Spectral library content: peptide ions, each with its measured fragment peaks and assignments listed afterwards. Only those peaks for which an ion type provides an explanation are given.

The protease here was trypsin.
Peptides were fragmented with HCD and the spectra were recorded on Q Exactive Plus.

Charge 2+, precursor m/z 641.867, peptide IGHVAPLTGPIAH
138.066 : 173 "y1-H2O"; 143.118 : 200 "a2"; 156.077 : 956 "y1"; 171.112 : 999 "b2"; 227.116 : 265 "y2"
290.160 : 307 "b3-H2O"; 308.171 : 964 "b3"; 379.245 : 133 "a4"; 407.242 : 110 "b4"; 437.250 : 169 "y4"
478.276 : 203 "b5"; 805.448 : 249 "y8"; 876.496 : 221 "y9"
Confidence: 98%